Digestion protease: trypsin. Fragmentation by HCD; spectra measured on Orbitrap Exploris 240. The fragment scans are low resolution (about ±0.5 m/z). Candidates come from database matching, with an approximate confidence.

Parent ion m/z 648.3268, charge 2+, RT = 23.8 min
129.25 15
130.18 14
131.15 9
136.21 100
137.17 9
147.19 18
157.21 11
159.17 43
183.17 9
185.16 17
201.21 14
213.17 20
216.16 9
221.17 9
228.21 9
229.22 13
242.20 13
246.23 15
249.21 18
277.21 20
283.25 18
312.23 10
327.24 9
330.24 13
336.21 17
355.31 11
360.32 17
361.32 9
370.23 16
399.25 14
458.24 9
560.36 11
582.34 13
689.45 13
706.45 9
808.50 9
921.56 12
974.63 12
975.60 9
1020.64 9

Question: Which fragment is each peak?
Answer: y1 147.19; y2 246.23; y3 360.32; y5 560.36; y6 689.45; y9 974.63; b2 159.17; y1-H2O 129.25; y2-H2O 228.21; y2-NH3 229.22; imm(Y) 136.21; y9 isotope 975.60

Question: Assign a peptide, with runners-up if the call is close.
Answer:
#1 GTYGDIESINVK [secure, 99%]

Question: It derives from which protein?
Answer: RNA-binding protein squid isoform X1 (LOC408936, A0A7M7R4Y7), residues 75 to 86.